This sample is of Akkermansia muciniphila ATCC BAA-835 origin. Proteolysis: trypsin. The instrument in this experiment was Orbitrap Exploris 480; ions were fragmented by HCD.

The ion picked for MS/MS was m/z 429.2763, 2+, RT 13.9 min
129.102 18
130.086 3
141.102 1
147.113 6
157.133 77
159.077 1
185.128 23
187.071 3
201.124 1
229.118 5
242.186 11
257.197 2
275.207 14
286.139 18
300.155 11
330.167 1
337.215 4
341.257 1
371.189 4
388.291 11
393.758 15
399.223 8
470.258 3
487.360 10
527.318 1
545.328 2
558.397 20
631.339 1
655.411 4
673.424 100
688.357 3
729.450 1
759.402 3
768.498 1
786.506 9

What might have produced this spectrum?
{"ALDAVLKK": 0.99}

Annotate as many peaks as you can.
y1-H2O	129.102
y1-NH3	130.086
y1	147.113
a2	157.133
int DA-CO	159.077
b2	185.128
int DA	187.071
int LD-CO	201.124
int LD	229.118
int LK	242.186
y2-H2O	257.197
y2	275.207
int DAV	286.139
b3	300.155
y6^2	337.215
int VLK	341.257
b4	371.189
y3	388.291
y7^2	393.758
int LDAV	399.223
b5	470.258
y4	487.360
y5	558.397
y6-H2O	655.411
y6	673.424
y7-H2O	768.498
y7	786.506

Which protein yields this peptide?
Redoxin domain protein (Amuc_0260, B2UMF4), residues 448 to 455.

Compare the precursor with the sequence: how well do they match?
m/z calculated: 429.2764. Resulting error: -0.2 ppm.

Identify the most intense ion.
For m/z 673.424, the assignment is y6: the last 6 residues (DAVLKK), charge 1+.

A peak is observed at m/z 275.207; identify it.
The peak at m/z 275.207 is y2: the last 2 residues (KK), charge 1+.